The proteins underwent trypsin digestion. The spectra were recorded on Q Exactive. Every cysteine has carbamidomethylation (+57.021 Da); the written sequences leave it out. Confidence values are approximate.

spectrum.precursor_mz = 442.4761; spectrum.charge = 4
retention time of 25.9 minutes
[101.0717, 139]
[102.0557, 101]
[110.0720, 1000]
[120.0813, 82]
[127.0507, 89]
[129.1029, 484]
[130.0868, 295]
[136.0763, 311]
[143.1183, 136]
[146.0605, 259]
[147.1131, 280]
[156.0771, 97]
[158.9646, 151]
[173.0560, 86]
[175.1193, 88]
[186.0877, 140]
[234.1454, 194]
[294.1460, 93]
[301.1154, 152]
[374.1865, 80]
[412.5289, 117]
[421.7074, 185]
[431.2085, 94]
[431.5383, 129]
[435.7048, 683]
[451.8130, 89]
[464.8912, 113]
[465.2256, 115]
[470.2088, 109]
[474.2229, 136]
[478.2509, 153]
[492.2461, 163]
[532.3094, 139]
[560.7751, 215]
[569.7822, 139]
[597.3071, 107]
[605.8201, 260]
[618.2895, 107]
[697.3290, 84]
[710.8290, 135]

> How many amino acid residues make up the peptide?
15 amino acid residues.

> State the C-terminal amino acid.
K = lysine.

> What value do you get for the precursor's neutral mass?
Result 1765.875 Da; calc: (m/z − 1.00728) × 4.

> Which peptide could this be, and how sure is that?
RCRNPGELHN[Deamidated]GQISK
Confidence: 99%

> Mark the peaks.
101.0717: imm. Q, 102.0557: imm. E, 110.0720: imm. H, 129.1029: y(1)-18, 130.0868: y(1)-17, 147.1131: y(1), 173.0560: internal N[Deamidated]G, 186.0877: internal GQ, 234.1454: y(2), 294.1460: b(4)(2+), 301.1154: internal N[Deamidated]GQ, 374.1865: b(9)(3+), 412.5289: b(10)(3+), 431.5383: b(11)(3+), 435.7048: b(7)(2+), 474.2229: b(12)(3+), 492.2461: b(8)(2+), 532.3094: y(5), 560.7751: b(9)(2+), 618.2895: b(10)(2+), 710.8290: b(12)(2+)

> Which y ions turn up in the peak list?
y1, y2 and y5.

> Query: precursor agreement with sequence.
The theoretical m/z is 442.4733, which gives an error of +6.3 ppm.